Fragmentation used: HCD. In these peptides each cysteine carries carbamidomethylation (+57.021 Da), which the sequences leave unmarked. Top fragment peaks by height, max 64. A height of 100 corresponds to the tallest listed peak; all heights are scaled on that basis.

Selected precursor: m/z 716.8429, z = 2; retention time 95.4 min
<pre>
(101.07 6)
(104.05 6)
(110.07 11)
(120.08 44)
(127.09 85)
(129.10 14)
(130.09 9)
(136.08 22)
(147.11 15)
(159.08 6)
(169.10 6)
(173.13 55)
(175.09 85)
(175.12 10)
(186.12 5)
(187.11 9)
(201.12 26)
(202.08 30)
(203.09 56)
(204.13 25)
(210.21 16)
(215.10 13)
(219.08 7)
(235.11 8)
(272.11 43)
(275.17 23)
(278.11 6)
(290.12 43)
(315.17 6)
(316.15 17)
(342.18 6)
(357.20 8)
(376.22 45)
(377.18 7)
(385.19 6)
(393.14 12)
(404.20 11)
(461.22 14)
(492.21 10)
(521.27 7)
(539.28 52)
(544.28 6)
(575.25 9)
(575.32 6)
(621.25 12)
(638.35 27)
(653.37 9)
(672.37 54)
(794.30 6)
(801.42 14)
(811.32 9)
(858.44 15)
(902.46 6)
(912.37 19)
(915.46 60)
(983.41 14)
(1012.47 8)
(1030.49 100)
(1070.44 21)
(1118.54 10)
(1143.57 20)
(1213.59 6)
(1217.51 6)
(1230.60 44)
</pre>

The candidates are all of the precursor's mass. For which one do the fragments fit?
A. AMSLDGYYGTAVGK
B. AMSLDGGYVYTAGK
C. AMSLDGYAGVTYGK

Option B: AMSLDGGYVYTAGK. b and y ions matched to peaks: 10 for A, 15 for B and 10 for C.

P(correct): 99%
Interpreted peaks:
mz,ion
104.05,immonium M
129.10,y1-H2O
130.09,y1-NH3
136.08,immonium Y
147.11,y1
173.13,internal SL-CO
175.09,a2
186.12,y2-H2O
187.11,y2-NH3
201.12,internal SL
203.09,b2
204.13,y2
219.08,internal MS
272.11,b3-H2O
275.17,y3
278.11,internal GGY
290.12,b3
316.15,internal SLD
376.22,y4
377.18,internal GGYV
385.19,b4-H2O
393.14,internal DGGY
521.27,y5-H2O
539.28,y5
575.25,b6
638.35,y6
801.42,y7
858.44,y8
915.46,y9
1012.47,y10-H2O
1030.49,y10
1143.57,y11
1230.60,y12